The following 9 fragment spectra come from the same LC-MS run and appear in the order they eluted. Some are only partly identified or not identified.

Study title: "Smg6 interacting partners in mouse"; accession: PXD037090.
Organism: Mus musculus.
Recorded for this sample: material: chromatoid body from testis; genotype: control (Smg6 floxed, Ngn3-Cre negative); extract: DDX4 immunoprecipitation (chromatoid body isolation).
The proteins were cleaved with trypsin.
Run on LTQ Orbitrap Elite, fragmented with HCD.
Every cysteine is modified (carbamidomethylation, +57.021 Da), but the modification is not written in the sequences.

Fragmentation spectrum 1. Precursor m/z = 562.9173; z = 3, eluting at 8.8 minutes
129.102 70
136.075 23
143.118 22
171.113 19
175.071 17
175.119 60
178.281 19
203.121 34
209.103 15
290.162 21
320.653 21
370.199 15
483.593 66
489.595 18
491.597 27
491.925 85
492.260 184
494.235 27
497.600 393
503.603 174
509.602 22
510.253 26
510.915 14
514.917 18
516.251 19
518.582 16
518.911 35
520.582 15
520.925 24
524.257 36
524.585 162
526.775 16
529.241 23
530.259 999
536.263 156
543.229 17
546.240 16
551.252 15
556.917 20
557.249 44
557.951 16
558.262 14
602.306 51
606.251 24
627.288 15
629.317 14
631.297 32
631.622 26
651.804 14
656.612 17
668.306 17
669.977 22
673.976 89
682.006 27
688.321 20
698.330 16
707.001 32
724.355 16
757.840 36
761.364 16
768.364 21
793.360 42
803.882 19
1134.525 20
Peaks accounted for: none made
Top hit: unidentified
Neutral mass: 1685.730 Da

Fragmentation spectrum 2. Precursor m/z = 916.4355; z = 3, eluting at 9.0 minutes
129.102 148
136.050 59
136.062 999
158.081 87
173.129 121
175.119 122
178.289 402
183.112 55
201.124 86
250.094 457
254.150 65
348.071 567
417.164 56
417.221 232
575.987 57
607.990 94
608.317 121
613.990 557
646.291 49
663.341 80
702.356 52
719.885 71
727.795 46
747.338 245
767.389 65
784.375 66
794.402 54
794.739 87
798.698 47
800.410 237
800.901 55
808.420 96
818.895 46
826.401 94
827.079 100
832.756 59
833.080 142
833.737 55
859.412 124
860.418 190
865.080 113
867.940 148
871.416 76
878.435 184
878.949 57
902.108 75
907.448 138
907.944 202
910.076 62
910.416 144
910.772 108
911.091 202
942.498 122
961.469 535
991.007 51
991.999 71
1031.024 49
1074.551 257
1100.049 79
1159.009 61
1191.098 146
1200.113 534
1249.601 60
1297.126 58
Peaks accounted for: none made
Top hit: not identified
Neutral mass: 2746.285 Da

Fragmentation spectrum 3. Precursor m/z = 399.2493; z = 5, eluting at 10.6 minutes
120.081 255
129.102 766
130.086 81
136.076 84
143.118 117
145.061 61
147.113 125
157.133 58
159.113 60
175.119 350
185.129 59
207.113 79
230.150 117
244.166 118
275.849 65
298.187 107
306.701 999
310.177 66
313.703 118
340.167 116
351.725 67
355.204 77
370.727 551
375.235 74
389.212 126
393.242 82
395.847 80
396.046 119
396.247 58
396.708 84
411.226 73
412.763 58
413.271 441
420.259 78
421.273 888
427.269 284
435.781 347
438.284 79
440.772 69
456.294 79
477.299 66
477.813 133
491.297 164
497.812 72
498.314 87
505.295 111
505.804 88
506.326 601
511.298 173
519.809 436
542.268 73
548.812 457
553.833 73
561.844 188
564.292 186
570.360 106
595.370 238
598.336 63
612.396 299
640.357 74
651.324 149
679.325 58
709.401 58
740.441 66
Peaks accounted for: none made
Top hit: no reliable match
Neutral mass: 1991.210 Da

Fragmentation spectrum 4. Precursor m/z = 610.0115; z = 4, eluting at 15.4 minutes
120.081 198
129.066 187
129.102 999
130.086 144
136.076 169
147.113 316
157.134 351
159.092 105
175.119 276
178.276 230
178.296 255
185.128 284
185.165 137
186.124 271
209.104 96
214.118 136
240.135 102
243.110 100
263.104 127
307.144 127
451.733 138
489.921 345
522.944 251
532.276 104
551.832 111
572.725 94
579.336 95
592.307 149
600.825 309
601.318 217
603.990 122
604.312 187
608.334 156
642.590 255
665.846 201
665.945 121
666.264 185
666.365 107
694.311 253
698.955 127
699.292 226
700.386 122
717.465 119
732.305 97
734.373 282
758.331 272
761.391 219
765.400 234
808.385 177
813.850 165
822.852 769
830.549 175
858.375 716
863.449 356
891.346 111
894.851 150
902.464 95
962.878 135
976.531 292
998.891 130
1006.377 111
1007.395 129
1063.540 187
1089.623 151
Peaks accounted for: none made
Top hit: unidentified
Neutral mass: 2436.017 Da

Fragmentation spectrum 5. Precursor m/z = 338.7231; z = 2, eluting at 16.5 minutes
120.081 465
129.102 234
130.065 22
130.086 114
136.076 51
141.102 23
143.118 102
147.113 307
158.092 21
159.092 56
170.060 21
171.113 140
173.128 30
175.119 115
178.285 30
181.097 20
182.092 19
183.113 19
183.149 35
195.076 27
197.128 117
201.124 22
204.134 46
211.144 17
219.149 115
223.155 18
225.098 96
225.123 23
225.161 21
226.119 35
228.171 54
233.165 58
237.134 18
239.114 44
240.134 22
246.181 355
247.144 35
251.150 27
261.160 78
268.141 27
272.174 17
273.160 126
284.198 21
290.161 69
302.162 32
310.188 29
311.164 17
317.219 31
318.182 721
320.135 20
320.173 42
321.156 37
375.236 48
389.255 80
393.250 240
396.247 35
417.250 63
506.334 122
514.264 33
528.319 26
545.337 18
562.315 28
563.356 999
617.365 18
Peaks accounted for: none made
Top hit: no peptide assigned
Neutral mass: 675.432 Da

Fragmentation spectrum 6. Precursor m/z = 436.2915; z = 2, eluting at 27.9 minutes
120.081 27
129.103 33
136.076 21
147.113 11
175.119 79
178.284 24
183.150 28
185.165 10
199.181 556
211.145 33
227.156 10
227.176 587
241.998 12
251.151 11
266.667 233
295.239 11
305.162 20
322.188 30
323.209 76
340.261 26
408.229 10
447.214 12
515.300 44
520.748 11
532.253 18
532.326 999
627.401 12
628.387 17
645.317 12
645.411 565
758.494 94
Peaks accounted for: 532.33 is y4 | 227.18 is b2 | 645.41 is y5 | 199.18 is a2 | 266.67 is y4++ | 758.49 is y6 | 175.12 is y1 | 323.21 is y5++ | 515.30 is y4-NH3 | 211.15 is internal-LP | 322.19 is y2 | 183.15 is internal-LP-CO | 120.08 is F immonium | 340.26 is b3 | 305.16 is y2-NH3 | 628.39 is y5-NH3
Top hit: LLLPLFR
Chance of being right: 0.75
Neutral mass: 870.568 Da

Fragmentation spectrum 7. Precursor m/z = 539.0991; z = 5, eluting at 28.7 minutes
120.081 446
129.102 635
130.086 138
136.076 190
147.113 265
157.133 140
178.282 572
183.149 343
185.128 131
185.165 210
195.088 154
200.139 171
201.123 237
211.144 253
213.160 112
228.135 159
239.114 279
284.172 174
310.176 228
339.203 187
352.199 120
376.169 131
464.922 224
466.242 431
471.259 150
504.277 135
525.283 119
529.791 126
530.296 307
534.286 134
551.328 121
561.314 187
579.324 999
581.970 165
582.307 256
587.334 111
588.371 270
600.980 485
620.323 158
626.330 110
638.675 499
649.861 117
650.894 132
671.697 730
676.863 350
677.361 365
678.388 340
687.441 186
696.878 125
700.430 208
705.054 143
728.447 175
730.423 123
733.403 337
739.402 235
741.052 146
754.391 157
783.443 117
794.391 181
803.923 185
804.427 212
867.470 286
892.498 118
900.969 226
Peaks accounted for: none made
Top hit: not identified
Neutral mass: 2690.459 Da

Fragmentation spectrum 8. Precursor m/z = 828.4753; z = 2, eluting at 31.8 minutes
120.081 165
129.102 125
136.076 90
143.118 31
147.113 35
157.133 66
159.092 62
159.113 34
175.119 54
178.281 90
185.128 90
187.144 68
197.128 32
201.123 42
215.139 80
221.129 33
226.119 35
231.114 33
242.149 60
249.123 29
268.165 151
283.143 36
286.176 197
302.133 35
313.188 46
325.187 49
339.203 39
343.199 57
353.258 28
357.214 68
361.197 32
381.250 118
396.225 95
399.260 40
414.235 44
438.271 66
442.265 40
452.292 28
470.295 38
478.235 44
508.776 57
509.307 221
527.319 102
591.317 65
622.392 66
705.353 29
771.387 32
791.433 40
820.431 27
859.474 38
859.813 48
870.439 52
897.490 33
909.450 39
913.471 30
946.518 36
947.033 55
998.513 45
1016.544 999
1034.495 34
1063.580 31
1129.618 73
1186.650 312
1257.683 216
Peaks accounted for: none made
Top hit: no confident match
Neutral mass: 1654.936 Da

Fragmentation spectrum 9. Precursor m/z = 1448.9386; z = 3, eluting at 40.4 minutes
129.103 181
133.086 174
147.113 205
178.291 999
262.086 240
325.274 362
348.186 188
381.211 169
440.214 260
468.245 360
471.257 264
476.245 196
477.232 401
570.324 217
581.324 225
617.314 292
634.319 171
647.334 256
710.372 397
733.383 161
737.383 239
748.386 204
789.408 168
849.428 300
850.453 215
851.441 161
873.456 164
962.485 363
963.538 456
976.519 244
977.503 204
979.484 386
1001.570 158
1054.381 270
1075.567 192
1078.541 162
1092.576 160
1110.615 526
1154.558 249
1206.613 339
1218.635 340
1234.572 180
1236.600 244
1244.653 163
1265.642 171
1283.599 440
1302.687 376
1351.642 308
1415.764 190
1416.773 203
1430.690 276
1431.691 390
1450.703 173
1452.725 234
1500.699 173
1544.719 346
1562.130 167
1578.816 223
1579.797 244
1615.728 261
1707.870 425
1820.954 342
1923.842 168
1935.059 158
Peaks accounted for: none made
Top hit: no confident match
Neutral mass: 4343.794 Da